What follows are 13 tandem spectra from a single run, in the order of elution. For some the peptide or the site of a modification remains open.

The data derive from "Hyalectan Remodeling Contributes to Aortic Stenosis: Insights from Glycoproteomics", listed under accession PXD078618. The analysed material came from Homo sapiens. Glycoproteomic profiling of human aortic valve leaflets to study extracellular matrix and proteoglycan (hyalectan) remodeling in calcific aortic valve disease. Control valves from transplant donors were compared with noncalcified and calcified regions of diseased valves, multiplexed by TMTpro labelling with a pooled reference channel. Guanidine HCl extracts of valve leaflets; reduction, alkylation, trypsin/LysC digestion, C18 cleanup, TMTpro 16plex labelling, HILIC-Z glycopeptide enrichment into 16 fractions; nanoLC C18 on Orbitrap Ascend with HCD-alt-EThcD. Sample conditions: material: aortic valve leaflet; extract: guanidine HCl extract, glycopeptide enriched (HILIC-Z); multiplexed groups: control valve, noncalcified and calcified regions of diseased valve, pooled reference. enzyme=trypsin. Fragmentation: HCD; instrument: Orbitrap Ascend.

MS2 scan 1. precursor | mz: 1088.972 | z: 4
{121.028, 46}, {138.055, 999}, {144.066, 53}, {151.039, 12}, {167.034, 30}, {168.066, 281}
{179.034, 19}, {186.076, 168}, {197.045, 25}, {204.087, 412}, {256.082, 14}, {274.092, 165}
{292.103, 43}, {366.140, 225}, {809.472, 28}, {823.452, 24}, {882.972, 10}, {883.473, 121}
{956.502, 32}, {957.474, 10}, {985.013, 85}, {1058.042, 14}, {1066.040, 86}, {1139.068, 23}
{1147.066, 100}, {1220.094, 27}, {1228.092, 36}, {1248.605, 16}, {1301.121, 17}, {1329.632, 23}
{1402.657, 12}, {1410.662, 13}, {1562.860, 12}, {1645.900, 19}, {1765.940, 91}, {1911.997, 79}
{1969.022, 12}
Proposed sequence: unassigned
Measured neutral mass: 4351.859 Da

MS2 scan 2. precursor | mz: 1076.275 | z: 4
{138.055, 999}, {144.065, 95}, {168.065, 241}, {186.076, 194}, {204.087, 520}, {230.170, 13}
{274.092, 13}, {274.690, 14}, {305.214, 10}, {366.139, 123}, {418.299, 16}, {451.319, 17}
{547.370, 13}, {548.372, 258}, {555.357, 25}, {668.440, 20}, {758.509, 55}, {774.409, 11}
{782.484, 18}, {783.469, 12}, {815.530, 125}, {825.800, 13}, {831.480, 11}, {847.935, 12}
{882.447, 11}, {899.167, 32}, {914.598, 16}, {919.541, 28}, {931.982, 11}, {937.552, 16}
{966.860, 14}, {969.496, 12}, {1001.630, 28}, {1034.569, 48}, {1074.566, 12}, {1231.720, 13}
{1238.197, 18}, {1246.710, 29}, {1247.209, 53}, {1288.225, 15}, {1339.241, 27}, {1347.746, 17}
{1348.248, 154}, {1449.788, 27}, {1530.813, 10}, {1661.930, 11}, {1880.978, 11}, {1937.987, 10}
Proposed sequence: [+304.2071]-LHINHNNLTESVGPLPK[+304.2071] with an N-glycan of about 1810 Da, composition not settled, taking the precursor as the M+1 isotope peak
Match probability: 90%
Competing matches: n/a
Measured neutral mass: 4301.071 Da
Marked peaks: 138.06 -> HexNAc fragment oxonium, 144.07 -> HexNAc fragment oxonium, 168.07 -> HexNAc-2H2O oxonium, 186.08 -> HexNAc-H2O oxonium, 204.09 -> HexNAc oxonium, 274.69 -> y2^2, 305.21 -> cleaved tag, 366.14 -> HexHexNAc oxonium, 418.30 -> b1, 451.32 -> y1, 548.37 -> y2, 555.36 -> b2, 668.44 -> b3, 758.51 -> y4, 782.48 -> b4, 815.53 -> y5, 914.60 -> y6, 919.54 -> b5, 1001.63 -> y7, 1074.57 -> Y4^3, 1231.72 -> y9, 1347.75 -> Y1^2

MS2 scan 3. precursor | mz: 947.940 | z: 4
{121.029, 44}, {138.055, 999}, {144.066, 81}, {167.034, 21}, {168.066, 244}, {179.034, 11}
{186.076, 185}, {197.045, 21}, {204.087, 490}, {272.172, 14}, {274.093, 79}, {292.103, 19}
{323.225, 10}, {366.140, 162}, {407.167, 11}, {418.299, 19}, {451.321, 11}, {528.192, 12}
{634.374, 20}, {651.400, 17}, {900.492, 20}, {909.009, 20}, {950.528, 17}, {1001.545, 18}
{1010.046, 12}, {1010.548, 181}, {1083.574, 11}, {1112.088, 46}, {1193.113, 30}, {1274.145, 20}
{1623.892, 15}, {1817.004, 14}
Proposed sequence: [+304.2071]-ITDIENGSLANIPR with an N-glycan of about 1972 Da, composition not settled
Match probability: 90%
Competing matches: n/a
Measured neutral mass: 3787.731 Da
Marked peaks: 138.06 -> HexNAc fragment oxonium, 144.07 -> HexNAc fragment oxonium, 168.07 -> HexNAc-2H2O oxonium, 186.08 -> HexNAc-H2O oxonium, 204.09 -> HexNAc oxonium, 272.17 -> y2, 366.14 -> HexHexNAc oxonium, 418.30 -> b1, 528.19 -> Hex2HexNAc oxonium, 634.37 -> b3, 909.01 -> Y0^2, 1010.55 -> Y1^2, 1083.57 -> Y1+Fuc^2, 1112.09 -> Y2^2, 1193.11 -> Y3^2, 1274.15 -> Y4^2, 1817.00 -> Y0

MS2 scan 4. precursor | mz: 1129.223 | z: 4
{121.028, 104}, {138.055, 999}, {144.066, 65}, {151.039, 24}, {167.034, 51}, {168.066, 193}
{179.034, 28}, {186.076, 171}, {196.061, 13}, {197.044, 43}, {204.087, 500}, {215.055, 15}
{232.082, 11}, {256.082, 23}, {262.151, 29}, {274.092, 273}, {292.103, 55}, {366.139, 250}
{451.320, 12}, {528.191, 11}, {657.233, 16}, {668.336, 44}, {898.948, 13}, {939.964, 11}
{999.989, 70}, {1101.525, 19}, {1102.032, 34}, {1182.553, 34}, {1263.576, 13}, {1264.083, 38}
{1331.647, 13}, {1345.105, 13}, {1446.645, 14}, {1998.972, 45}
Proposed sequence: [+304.2071]-FENQTGFPPPDSR carrying about 2718 Da of N-glycan of unsettled composition
Match probability: 90%
Competing matches: n/a
Measured neutral mass: 4512.863 Da
Marked peaks: 138.06 -> HexNAc fragment oxonium, 144.07 -> HexNAc fragment oxonium, 168.07 -> HexNAc-2H2O oxonium, 186.08 -> HexNAc-H2O oxonium, 204.09 -> HexNAc oxonium, 262.15 -> y2, 366.14 -> HexHexNAc oxonium, 528.19 -> Hex2HexNAc oxonium, 668.34 -> y6, 999.99 -> Y1^2, 1101.53 -> y10, 1182.55 -> Y3^2, 1263.58 -> Y4^2, 1264.08 -> Y4^2 iso1, 1998.97 -> Y1

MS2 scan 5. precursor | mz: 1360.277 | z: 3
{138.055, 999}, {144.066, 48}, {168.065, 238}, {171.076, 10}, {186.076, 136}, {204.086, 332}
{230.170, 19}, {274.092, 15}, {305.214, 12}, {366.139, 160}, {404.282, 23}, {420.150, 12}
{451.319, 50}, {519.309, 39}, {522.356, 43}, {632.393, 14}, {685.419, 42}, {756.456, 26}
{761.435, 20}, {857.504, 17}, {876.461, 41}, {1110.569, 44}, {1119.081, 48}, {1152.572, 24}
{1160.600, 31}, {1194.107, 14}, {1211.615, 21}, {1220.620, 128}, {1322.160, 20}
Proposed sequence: [+304.2071]-VDLEDFENNTAYAK[+304.2071] plus an N-glycan near 1841 Da; its composition is open, taking the precursor as the M+1 isotope peak
Match probability: 90%
Competing matches: n/a
Measured neutral mass: 4077.809 Da
Marked peaks: 138.06 -> HexNAc fragment oxonium, 144.07 -> HexNAc fragment oxonium, 168.07 -> HexNAc-2H2O oxonium, 186.08 -> HexNAc-H2O oxonium, 204.09 -> HexNAc oxonium, 274.09 -> NeuAc-H2O oxonium, 305.21 -> cleaved tag, 366.14 -> HexHexNAc oxonium, 404.28 -> b1, 451.32 -> y1, 519.31 -> b2, 522.36 -> y2, 632.39 -> b3, 685.42 -> y3, 756.46 -> y4, 761.44 -> b4, 857.50 -> y5, 876.46 -> b5, 1119.08 -> Y0^2, 1152.57 -> b7, 1220.62 -> Y1^2, 1322.16 -> Y2^2

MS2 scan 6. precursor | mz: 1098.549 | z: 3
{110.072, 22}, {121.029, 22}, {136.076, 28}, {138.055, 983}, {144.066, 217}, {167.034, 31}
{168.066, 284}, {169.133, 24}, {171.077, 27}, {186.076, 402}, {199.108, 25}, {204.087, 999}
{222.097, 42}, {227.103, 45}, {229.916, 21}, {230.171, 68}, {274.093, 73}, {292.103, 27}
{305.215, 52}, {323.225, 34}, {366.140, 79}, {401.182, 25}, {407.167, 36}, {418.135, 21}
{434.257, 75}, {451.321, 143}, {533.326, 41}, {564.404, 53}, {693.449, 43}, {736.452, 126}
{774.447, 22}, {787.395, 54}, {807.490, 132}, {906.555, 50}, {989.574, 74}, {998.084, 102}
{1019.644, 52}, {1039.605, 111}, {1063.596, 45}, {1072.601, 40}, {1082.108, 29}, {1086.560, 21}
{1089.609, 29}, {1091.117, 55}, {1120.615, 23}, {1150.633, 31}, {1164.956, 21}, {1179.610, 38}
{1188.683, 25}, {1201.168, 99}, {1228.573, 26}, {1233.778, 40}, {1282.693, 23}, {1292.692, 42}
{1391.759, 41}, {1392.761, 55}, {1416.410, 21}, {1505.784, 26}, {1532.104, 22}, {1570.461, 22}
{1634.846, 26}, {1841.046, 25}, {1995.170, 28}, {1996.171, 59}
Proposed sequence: [+304.2071]-EVNDTLLVNELK[+304.2071] carrying about 1298 Da of N-glycan of unsettled composition
Match probability: 90%
Competing matches: n/a
Measured neutral mass: 3292.625 Da
Marked peaks: 138.06 -> HexNAc fragment oxonium, 144.07 -> HexNAc fragment oxonium, 168.07 -> HexNAc-2H2O oxonium, 186.08 -> HexNAc-H2O oxonium, 204.09 -> HexNAc oxonium, 305.22 -> cleaved tag, 366.14 -> HexHexNAc oxonium, 434.26 -> b1, 451.32 -> y1, 533.33 -> b2, 564.40 -> y2, 693.45 -> y3, 807.49 -> y4, 906.56 -> y5, 998.08 -> Y0^2, 1019.64 -> y6, 1089.61 -> b7, 1188.68 -> b8, 1201.17 -> Y2^2, 1233.78 -> y8, 1995.17 -> Y0, 1996.17 -> Y0 iso1

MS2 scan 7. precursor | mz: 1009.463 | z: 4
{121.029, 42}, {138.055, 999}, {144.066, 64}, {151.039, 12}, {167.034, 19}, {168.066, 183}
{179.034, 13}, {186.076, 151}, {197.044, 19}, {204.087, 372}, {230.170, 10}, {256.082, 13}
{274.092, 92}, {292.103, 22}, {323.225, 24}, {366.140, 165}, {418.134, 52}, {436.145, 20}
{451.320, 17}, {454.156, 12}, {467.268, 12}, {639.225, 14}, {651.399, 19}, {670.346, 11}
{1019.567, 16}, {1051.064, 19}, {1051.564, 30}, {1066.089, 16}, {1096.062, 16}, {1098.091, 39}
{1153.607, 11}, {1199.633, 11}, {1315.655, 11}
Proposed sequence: unassigned
Measured neutral mass: 4033.823 Da

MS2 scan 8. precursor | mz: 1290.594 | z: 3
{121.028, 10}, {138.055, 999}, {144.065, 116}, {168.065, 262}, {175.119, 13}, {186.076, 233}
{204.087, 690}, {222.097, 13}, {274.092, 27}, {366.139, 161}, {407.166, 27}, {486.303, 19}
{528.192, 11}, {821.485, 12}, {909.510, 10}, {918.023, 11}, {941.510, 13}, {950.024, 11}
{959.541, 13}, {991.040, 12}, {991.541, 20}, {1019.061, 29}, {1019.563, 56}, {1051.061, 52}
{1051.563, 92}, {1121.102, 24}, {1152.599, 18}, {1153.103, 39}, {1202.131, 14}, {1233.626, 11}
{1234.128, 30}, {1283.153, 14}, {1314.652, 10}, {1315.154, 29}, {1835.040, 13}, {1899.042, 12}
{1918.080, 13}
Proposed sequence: [+304.2071]-M[+15.9949]IENGSLSFLPTLR plus an N-glycan near 1972 Da; its composition is open
Match probability: 90%
Competing matches: n/a
Measured neutral mass: 3868.760 Da
Marked peaks: 138.06 -> HexNAc fragment oxonium, 144.07 -> HexNAc fragment oxonium, 168.07 -> HexNAc-2H2O oxonium, 175.12 -> y1, 186.08 -> HexNAc-H2O oxonium, 204.09 -> HexNAc oxonium, 366.14 -> HexHexNAc oxonium, 486.30 -> y4, 528.19 -> Hex2HexNAc oxonium, 1051.06 -> Y1^2, 1051.56 -> Y1^2 iso1, 1152.60 -> b8, 1233.63 -> Y3^2, 1234.13 -> Y3^2 iso1, 1314.65 -> Y4^2, 1315.15 -> Y4^2 iso1

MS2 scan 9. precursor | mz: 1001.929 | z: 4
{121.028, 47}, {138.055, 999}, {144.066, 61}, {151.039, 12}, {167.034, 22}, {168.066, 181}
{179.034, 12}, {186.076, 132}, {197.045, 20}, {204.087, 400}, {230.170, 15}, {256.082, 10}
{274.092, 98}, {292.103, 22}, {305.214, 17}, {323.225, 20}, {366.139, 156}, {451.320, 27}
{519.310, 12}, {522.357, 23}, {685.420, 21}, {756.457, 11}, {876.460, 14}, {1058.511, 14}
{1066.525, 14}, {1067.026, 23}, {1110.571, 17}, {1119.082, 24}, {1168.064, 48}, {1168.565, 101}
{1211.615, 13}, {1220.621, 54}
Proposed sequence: unassigned
Measured neutral mass: 4003.687 Da

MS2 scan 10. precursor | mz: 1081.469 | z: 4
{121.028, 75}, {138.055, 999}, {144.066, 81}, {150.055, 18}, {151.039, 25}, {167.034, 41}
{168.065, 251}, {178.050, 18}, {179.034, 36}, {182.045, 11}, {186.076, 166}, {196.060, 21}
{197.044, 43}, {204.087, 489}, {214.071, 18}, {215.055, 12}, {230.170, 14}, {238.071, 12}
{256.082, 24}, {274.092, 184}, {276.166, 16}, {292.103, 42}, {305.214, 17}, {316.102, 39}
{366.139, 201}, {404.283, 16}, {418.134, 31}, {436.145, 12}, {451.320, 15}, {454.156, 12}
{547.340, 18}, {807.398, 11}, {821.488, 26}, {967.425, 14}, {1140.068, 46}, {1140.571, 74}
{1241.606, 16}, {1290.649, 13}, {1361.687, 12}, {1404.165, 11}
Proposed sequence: [+304.2071]-VC[+57.0215]QDC[+57.0215]PLLAPLN[+2245.7990]DTR at M+1
Match probability: 90%
Competing matches: n/a
Modified residues: a TMTpro tag on the N-terminus, carbamidomethylation on C2, carbamidomethylation on C5 and an N-glycan of composition HexNAc5Hex4NeuAc2 on N12; Matched intensity: 83%; Measured neutral mass: 4321.847 Da (M+1 peak); Residues whose order the peaks leave open: C2-D4, P6-L8, P10-D13, T14-R15
Marked peaks: 138.06 -> HexNAc fragment oxonium, 144.07 -> HexNAc fragment oxonium, 168.07 -> HexNAc-2H2O oxonium, 186.08 -> HexNAc-H2O oxonium, 204.09 -> HexNAc oxonium, 274.09 -> NeuAc-H2O oxonium, 276.17 -> y2, 292.10 -> NeuAc oxonium, 305.21 -> cleaved tag, 366.14 -> HexHexNAc oxonium, 404.28 -> b1, 807.40 -> b4, 967.43 -> b5, 1140.07 -> Y1^2, 1140.57 -> Y1^2 iso1, 1241.61 -> Y2^2, 1290.65 -> b8, 1361.69 -> b9

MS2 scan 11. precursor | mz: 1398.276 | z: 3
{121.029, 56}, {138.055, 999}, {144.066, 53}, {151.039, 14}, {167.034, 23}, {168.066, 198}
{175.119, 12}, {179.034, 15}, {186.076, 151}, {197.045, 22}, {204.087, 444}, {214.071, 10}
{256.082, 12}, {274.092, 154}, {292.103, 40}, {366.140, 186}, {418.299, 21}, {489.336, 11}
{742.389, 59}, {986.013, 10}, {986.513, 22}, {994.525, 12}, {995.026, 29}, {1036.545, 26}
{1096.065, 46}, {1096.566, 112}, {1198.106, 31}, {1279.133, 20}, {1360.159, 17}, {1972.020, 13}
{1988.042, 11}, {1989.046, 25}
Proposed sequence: [+304.2071]-LAN[+2204.7724]LTQGEDQYYLR
Match probability: 90%
Competing matches: n/a
Modified residues: a TMTpro tag on the N-terminus and an N-glycan of composition HexNAc4Hex5NeuAc2 on N3; Matched intensity: 89%; Measured neutral mass: 4191.806 Da; Residues whose order the peaks leave open: N3-D9, Q10-L13
Marked peaks: 138.06 -> HexNAc fragment oxonium, 144.07 -> HexNAc fragment oxonium, 168.07 -> HexNAc-2H2O oxonium, 175.12 -> y1, 186.08 -> HexNAc-H2O oxonium, 204.09 -> HexNAc oxonium, 274.09 -> NeuAc-H2O oxonium, 292.10 -> NeuAc oxonium, 366.14 -> HexHexNAc oxonium, 418.30 -> b1, 489.34 -> b2, 742.39 -> y5, 994.53 -> Y0^2, 1096.07 -> Y1^2, 1096.57 -> Y1^2 iso1, 1988.04 -> Y0, 1989.05 -> Y0 iso1

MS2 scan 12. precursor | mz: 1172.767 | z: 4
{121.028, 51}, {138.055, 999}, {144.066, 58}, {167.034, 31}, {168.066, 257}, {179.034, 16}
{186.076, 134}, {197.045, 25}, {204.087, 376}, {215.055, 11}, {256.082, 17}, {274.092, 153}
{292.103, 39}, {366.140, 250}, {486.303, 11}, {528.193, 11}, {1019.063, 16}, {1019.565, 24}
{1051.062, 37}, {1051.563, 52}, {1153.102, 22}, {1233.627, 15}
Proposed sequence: unknown
Measured neutral mass: 4687.039 Da

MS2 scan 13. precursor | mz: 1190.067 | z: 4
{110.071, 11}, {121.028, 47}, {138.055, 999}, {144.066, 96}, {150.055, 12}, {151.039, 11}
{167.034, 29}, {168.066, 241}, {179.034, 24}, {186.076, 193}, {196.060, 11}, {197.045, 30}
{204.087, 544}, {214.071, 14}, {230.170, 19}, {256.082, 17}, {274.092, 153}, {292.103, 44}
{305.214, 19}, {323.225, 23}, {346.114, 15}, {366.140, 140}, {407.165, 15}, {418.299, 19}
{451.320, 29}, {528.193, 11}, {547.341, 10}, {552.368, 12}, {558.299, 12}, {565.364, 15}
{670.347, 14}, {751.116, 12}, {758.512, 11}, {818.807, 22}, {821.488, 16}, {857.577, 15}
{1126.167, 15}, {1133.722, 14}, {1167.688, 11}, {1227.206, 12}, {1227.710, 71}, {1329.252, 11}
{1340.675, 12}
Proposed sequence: none found
Measured neutral mass: 4756.239 Da